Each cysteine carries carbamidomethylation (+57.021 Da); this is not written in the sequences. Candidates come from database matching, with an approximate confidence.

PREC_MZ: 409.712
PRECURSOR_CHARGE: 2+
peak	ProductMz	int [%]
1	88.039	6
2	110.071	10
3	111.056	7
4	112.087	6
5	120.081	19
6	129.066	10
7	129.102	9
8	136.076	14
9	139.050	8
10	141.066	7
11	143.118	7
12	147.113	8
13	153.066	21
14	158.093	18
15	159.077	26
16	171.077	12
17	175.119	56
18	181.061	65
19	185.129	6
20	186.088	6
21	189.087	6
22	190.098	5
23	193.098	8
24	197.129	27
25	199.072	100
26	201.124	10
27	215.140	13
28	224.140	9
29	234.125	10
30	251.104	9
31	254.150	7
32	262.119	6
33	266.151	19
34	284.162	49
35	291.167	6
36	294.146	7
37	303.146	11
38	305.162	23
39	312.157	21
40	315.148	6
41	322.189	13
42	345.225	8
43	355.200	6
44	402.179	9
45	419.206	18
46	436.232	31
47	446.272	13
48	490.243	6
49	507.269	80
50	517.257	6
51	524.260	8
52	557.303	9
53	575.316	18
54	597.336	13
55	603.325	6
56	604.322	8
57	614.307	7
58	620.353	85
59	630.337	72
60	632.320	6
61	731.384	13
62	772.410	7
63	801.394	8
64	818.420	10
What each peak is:
| m/z | ion |
|---|---|
| 175.119 | y1 +R |
| 436.232 | y3 +FN |
| 630.337 | y5 +PP |
| 731.384 | y6 +T |
| 189.087 | b2 +ST |
| 158.093 | y1-NH3 |
| 419.206 | y3-NH3 |
| 171.077 | b2-H2O |
| 818.420 | precursor |
| 112.087 | imm(R-NH3) |
| 120.081 | imm(F) |
Best match: STPPFNR, moderate

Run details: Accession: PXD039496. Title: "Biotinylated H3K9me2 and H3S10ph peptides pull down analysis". Source organism: Mus musculus. Experimental condition: strain: EGFP-SSC cell line; material: spermatogonial stem cell lysate; time: 48 h differentiation co-culture; extract: biotin-streptavidin peptide pull-down, on-bead digest. Protease: trypsin. Spectra were acquired on Orbitrap Fusion Lumos. Multiply charged fragments may be listed at their singly charged m/z, since the data were charge-deconvoluted.